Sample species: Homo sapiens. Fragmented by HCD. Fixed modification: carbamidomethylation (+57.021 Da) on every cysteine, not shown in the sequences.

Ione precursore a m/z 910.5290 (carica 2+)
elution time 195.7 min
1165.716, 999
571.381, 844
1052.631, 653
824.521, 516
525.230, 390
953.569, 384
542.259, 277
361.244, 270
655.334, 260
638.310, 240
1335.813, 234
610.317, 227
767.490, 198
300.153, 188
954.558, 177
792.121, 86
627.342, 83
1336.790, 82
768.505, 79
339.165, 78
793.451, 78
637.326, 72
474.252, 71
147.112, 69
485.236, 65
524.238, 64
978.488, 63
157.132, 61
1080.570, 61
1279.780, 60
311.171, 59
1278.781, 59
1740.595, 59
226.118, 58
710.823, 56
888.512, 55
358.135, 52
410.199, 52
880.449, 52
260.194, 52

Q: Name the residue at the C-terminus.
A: Lysine, written K.

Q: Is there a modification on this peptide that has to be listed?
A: None.

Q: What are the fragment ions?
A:
  147.112 y1
  157.132 a2
  260.194 y2
  300.153 b3
  358.135 int. DANG
  361.244 y3
  485.236 b5
  524.238 b6-H2O
  525.230 b6-NH3
  542.259 b6
  571.381 y5
  627.342 a7
  637.326 b7-H2O
  638.310 b7-NH3
  655.334 b7
  767.490 y7
  824.521 y8
  953.569 y9
  1052.631 y10
  1165.716 y11
  1278.781 y12
  1279.780 y12 M+1
  1335.813 y13

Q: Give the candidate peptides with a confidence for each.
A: ALDANGIIVEGPVPITIK - 0.99

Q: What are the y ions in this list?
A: y1, y2, y3, y5, y7, y8, y9, y10, y11, y12 and y13.